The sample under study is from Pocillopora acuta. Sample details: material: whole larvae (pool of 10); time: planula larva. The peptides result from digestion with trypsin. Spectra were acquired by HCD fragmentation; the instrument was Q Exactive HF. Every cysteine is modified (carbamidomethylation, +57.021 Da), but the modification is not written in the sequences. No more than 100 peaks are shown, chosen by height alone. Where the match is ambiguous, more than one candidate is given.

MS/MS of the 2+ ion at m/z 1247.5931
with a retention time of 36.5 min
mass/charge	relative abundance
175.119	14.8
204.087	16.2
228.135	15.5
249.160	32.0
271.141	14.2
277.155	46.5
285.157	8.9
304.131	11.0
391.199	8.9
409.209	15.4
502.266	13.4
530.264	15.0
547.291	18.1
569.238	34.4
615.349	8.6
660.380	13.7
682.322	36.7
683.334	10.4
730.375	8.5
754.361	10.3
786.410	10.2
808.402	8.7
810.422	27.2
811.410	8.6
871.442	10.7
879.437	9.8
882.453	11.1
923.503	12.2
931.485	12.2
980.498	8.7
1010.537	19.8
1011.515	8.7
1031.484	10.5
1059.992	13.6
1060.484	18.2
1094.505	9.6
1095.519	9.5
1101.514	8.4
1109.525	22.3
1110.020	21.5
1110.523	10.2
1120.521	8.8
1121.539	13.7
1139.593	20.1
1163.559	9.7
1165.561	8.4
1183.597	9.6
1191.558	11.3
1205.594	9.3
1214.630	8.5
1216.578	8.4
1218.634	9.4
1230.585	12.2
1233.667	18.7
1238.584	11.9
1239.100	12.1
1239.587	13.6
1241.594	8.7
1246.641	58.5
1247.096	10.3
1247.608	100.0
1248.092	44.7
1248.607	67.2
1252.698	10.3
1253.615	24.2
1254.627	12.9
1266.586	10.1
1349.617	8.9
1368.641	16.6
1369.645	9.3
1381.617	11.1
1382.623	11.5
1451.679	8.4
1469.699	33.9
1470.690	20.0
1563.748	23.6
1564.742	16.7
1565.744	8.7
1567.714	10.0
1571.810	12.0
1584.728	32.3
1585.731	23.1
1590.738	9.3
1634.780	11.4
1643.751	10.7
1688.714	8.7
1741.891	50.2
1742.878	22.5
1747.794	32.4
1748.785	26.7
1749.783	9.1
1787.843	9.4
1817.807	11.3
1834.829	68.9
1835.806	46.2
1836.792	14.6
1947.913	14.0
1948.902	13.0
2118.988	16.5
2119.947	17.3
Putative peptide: IYVGNLSYDTDNESLKICFDK, 0.99
PTMs: only the fixed ones | Chemical formula: C110H168N26O38S | Precursor error: -0.7 ppm | Backbone bonds with an ion: 17 of 20 | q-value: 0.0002 | Stretches of unproven order: I1-Y2, F19-K21
Peak labels:
409.209,y3+ +FDK
569.238,y4+ +C
682.322,y5+ +I
810.422,y6+ +K
923.503,y7+ +L
1010.537,y8+ +S
1139.593,y9+ +E
1253.615,y10+ +N
1368.641,y11+ +D
1469.699,y12+ +T
1584.728,y13+ +D
1747.794,y14+ +Y
1834.829,y15+ +S
1947.913,y16+ +L
1031.484,y17++ +N
2118.988,y18+ +G
1059.992,y18++
1109.525,y19++ +V
277.155,b2+ +IY
547.291,b5+ +VGN
660.380,b6+ +L
1241.594,b11+
391.199,y3-H2O+
1451.679,y12-H2O+
1567.714,y13-NH3+
1817.807,y15-NH3+
530.264,b5-NH3+
730.375,b7-NH3+
1165.561,b20-H2O++
249.160,a2+
1238.584,p-H2O++
1239.100,p-NH3++
1247.608,p++
228.135,int NL
271.141,int VGN
285.157,int GNL
1110.020,y19++ iso1
1110.523,y19++ iso2
1254.627,y10+ iso1
1369.645,y11+ iso1
1470.690,y12+ iso1
1585.731,y13+ iso1
1748.785,y14+ iso1
1749.783,y14+ iso2
1948.902,y16+ iso1